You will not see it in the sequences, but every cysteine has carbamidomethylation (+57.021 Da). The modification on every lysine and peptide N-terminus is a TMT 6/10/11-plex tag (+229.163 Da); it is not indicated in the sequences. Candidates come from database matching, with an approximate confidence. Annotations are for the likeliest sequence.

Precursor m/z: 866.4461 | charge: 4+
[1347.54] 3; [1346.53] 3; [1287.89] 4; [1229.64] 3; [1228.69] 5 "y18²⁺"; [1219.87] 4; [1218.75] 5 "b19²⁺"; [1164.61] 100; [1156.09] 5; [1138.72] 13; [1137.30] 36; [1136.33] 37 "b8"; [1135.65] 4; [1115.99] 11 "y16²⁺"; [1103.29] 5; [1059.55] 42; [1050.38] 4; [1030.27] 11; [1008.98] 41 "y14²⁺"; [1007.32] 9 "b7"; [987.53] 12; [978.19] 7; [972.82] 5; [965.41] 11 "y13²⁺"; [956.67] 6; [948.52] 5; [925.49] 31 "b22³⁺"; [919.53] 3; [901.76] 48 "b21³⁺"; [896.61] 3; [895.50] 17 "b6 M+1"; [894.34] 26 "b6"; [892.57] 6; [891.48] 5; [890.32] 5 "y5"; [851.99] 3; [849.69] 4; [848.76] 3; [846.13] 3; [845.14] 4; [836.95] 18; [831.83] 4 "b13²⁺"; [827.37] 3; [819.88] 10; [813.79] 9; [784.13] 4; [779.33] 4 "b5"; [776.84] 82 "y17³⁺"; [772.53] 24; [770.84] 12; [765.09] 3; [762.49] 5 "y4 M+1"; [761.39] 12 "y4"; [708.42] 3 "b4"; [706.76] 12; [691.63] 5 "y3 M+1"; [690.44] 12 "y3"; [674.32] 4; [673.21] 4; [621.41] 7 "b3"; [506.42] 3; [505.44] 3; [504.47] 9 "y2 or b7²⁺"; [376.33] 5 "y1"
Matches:
* YIDSADLEPITSQEEPVRYHEAWQK (99%)
Modified residues: only the fixed ones
Molecular formula: C150[13C]8H238N36[15N]2O49
Error: +1.3 ppm
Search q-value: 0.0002
Protein: CTP synthase 1 (CTPS1, P17812)
Position in protein: 336-360
Precursor neutral mass: 3461.755 Da

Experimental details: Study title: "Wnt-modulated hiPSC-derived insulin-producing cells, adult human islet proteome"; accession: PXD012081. Sample source (organism): Homo sapiens. Digested with trypsin. Fragmentation by CID; spectra measured on Orbitrap Fusion. Expect fragment mass errors of up to 0.5 m/z.